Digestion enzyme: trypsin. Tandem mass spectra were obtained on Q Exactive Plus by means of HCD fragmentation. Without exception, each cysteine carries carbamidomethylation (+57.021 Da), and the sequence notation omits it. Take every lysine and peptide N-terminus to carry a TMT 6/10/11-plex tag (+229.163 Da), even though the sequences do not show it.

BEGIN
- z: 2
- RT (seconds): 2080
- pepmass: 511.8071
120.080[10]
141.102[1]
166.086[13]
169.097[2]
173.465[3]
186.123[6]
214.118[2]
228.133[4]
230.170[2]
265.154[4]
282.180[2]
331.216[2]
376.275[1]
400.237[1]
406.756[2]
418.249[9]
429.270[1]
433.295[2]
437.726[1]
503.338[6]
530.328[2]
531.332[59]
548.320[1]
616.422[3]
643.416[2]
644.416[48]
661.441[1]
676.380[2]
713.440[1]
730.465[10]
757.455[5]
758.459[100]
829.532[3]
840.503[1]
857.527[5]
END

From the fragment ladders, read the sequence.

Charge 2+ and m/z 511.8071 put the neutral mass of the precursor at 1021.600 Da.

b series, read from the N-terminus, beginning at a proton (1.007):
b1 331.216: +330.209 = T with the terminal +229.16
b2 418.249: +87.033 = S
b3 531.332: +113.083 = L/I
b4 644.416: +113.084 = L/I
b5 758.459: +114.043 = N
b6 857.527: +99.068 = V
The gap from the last b ion to the whole peptide (MH+, less water) is 147.07, which corresponds to F

The peptide TSLLNVF is the match, with a theoretical mass of 1021.601 Da. Telling L from I takes more than these masses.

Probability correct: 0.99
Explained peaks: y1+ at 166.09, y2+ at 265.15, b1+ at 331.22, b2+ at 418.25, b3+ at 531.33, b4+ at 644.42, b5+ at 758.46, b6+ at 857.53, b2-H2O+ at 400.24, b6-NH3+ at 840.50, a3+ at 503.34, a4+ at 616.42, a5+ at 730.47, a6+ at 829.53, int NV-CO at 186.12, int NV at 214.12, int LN at 228.13, immonium F at 120.08, tag ion at 230.17